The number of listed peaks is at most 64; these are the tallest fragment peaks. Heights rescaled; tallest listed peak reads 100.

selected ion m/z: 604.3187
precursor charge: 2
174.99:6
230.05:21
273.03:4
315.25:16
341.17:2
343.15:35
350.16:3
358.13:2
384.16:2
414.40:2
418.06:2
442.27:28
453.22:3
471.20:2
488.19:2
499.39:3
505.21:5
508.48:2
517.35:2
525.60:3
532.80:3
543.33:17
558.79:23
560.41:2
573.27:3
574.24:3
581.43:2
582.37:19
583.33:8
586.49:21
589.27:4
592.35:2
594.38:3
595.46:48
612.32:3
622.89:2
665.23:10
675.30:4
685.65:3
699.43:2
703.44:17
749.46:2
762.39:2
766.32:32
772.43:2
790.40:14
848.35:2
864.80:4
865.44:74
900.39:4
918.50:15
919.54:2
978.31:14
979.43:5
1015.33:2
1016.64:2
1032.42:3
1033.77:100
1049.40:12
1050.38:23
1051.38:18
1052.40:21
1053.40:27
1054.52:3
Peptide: [TMT6plex]-IVTC[Carbamidomethyl]SQDR
Est. probability: 0.99
Mods: a TMT 6/10/11-plex tag on the N-terminus and carbamidomethylation on C4
Elemental formula: C46[13C]4H87N14[15N]O17S
Calculated mass: 1206.6230 Da
Share of listed intensity explained: 46%
Cleavages seen: 7 of 7
Protein's organism: Saccharomyces cerevisiae
Measured neutral mass: 1206.623 Da
Stretches of unproven order: none
Marked peaks: y1 at 174.99, y2-NH3 at 273.03, a1 at 315.25, b1 at 343.15, a2 at 414.40, b2 at 442.27, y4-NH3 at 488.19, y4 at 505.21, b3 at 543.33, precursor-H2O^2 at 595.46, y5 at 665.23, b4 at 703.44, a5 at 762.39, y6 at 766.32, b5-H2O at 772.43, b5 at 790.40, y7 at 865.44, b6-H2O at 900.39, b6 at 918.50, b6 M+1 at 919.54

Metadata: This one is from Saccharomyces cerevisiae. Low-resolution MS/MS; allow 0.5 m/z on fragment masses.